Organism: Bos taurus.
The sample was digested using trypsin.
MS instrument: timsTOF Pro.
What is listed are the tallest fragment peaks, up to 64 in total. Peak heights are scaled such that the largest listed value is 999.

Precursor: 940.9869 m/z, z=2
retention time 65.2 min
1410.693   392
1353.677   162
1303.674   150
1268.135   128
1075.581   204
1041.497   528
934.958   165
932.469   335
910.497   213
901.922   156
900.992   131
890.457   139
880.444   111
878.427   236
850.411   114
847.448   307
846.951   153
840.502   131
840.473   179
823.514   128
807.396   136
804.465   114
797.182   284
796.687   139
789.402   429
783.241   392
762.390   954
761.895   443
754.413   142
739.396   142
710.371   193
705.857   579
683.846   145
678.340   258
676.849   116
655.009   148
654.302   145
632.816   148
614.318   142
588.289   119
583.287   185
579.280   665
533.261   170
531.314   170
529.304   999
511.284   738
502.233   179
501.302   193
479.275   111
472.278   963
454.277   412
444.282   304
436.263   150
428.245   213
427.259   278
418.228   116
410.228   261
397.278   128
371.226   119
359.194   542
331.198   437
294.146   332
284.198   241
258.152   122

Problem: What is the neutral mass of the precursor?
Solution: 1879.959 Da [(m/z − 1.00728) × 2].

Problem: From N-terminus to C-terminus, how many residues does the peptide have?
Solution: 18 amino acid residues.

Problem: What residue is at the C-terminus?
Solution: K (lysine).

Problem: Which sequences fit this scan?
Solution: TSGLLGPTLYAEVGDIM(+15.99)K
Chance of being right: 99%
Other candidates: nothing close

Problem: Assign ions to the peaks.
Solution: 284.20 -> internal GLL | 294.15 -> y2 | 331.20 -> a4 | 359.19 -> b4 | 371.23 -> internal SGLL | 444.28 -> a5 | 472.28 -> b5 | 501.30 -> a6 | 511.28 -> b6-18 | 529.30 -> b6 | 579.28 -> y5 | 676.85 -> y12(2+) | 678.34 -> y6 | 761.90 -> y14(2+) | 807.40 -> y7 | 840.47 -> b9 | 846.95 -> y16(2+) | 847.45 -> y16(2+) iso1 | 878.43 -> y8 | 890.46 -> y17(2+) | 932.47 -> parent-17(2+) | 1041.50 -> y9

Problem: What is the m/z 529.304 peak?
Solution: The signal at m/z 529.304 corresponds to b6, namely the first 6 residues (TSGLLG), charge 1+.

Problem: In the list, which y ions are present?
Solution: y2, y5, y6, y7, y8, y9, y12, y14, y16 and y17.

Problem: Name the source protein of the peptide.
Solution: Coagulation factor V (F5, Q28107), residues 82 to 99.

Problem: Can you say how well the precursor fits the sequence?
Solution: Taking 940.9873 as the calculated m/z, the error equals -0.5 ppm.